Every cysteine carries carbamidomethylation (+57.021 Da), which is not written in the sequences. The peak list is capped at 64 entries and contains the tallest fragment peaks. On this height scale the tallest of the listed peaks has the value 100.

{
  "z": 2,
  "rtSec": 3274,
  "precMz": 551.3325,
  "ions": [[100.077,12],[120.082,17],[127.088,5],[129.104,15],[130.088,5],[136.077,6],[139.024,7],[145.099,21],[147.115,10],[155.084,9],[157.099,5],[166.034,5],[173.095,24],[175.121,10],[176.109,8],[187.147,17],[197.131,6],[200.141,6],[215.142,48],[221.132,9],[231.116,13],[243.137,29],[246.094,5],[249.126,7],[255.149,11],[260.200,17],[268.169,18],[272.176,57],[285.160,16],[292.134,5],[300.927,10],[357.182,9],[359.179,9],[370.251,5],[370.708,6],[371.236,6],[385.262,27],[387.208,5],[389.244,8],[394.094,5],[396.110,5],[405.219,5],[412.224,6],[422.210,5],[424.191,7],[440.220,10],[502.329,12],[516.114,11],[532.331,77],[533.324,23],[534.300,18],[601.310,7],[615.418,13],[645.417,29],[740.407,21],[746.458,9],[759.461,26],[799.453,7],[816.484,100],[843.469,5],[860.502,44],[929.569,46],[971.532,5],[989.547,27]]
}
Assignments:
* 120.082 = imm. F
* 145.099 = a(2)
* 155.084 = b(2)-H2O
* 173.095 = b(2)
* 175.121 = y(1)
* 187.147 = TL-CO internal
* 197.131 = TL-H2O internal
* 215.142 = TL internal
* 255.149 = y(2)-NH3
* 268.169 = b(3)-H2O
* 272.176 = y(2)
* 285.160 = LGN internal
* 385.262 = y(3)
* 440.220 = b(5)-NH3
* 532.331 = y(4)
* 645.417 = y(5)
* 759.461 = y(6)
* 799.453 = y(7)-NH3
* 816.484 = y(7)
* 929.569 = y(8)
Peptide: ATLGNLFIPR 99%
Precursor error: +14.7 ppm | Backbone bonds with an ion: 8 of 9 | Measured neutral mass: 1100.650 Da

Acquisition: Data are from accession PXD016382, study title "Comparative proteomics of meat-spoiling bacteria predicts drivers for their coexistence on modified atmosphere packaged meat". Sample conditions: material: bacterial cells; medium: meat simulation medium; time: exponential growth phase. Proteins were proteolysed with trypsin. Spectra were recorded on Q Exactive HF-X using HCD fragmentation.